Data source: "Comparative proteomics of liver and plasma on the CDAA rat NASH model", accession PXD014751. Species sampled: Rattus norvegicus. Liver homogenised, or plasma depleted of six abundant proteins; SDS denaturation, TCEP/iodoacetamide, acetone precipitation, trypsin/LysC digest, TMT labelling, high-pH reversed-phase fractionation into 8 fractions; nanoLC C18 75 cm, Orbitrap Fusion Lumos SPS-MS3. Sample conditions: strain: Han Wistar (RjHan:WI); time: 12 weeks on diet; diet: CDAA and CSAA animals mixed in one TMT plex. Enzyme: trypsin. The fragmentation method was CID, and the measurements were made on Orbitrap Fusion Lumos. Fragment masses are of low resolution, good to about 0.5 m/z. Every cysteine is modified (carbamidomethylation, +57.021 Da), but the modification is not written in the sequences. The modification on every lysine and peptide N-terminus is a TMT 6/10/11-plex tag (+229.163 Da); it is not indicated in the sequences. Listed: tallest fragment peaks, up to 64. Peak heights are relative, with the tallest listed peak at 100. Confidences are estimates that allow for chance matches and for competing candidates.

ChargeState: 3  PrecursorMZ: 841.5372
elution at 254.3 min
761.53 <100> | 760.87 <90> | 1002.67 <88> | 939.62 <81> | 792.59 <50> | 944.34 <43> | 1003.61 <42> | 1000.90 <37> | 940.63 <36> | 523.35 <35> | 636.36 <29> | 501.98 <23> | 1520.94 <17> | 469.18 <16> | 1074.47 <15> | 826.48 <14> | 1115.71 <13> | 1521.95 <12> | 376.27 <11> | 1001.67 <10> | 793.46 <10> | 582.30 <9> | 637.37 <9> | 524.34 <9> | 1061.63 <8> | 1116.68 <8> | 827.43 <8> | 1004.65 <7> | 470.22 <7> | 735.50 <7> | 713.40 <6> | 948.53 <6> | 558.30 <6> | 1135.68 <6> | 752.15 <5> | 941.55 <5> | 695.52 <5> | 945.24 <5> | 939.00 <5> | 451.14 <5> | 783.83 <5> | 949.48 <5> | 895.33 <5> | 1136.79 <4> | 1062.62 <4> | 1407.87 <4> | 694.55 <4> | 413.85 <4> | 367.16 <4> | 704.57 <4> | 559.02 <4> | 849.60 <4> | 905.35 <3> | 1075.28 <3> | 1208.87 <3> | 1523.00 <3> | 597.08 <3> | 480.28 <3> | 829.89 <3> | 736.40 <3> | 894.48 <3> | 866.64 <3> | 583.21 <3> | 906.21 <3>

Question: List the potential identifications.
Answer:
* GILTVIIPVGSQLPLGVIFK (confidence 99%)

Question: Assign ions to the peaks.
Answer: 376.27 (y1); 501.98 (y7++); 523.35 (y2); 524.34 (y2 isotope); 597.08 (b10++); 636.36 (y3); 637.37 (y3 isotope); 694.55 (y11++); 704.57 (b12++); 713.40 (b5); 735.50 (y4); 736.40 (y4 isotope); 752.15 (b13-H2O++); 760.87 (b13++); 792.59 (y5 or y13++); 826.48 (b6); 827.43 (b6 isotope); 894.48 (b16++); 939.62 (b7); 940.63 (b7 isotope); 944.34 (b17++); 1000.90 (b18++); 1002.67 (y7); 1003.61 (y7 isotope); 1074.47 (b19++); 1115.71 (y8); 1116.68 (y8 isotope); 1135.68 (b9); 1136.79 (b9 isotope); 1407.87 (b12); 1520.94 (b13); 1521.95 (b13 isotope)